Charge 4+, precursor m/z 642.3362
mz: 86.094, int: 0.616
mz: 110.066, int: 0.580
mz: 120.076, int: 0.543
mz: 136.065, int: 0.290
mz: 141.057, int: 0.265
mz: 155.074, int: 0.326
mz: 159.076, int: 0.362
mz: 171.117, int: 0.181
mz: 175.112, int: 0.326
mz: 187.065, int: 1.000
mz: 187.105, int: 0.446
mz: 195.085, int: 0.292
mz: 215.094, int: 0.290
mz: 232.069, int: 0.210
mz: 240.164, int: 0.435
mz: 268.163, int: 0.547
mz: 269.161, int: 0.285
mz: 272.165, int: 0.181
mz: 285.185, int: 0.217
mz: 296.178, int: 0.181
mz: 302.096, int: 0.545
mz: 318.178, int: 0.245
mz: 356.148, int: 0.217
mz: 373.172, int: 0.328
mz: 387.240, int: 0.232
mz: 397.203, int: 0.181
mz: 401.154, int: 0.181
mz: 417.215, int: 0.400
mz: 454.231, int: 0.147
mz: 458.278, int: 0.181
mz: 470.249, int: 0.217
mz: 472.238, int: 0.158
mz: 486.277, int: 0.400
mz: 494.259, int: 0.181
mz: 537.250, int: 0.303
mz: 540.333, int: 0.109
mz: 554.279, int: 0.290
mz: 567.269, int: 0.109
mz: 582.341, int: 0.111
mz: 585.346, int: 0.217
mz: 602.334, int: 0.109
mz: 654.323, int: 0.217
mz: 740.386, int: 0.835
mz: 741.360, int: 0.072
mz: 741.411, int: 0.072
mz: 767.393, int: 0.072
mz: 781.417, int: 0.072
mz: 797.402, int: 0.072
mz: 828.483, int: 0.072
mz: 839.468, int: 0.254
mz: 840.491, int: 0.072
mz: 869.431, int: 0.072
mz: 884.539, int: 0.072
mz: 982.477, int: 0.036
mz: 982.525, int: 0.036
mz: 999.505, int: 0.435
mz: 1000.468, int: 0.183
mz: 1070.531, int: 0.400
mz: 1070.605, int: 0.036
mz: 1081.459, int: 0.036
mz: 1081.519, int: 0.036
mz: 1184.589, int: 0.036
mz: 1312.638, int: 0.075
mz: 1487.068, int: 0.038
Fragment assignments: {"175.112": "y1+", "417.215": "y4+", "554.279": "y5+", "740.386": "y7+", "839.468": "y8+", "999.505": "y9+", "1070.531": "y10+", "1312.638": "y12+", "187.065": "b2+", "302.096": "b3+", "401.154": "b4+", "767.393": "b8+", "537.250": "y5-NH3+", "982.477": "y9-NH3+", "159.076": "a2+", "373.172": "a4+", "268.163": "internal IPG", "318.178": "internal GLF", "486.277": "internal PGLFA", "585.346": "internal PGLFAV", "86.094": "imm. L/I"}
Top candidate: GEDVVIPGLFAVGEIAC(cam)VSVHGANR
Reliability: secure, 99%
Alternative assignments: none found
PTMs: carbamidomethylation on C17; Mass error: +5.7 ppm; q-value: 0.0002; Measured neutral mass: 2565.316 Da; Order taken from the database: G1-E2, V5-G8, L9-G13, E14-I15, S19-V20, G22-N24

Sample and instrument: Cleaved with trypsin.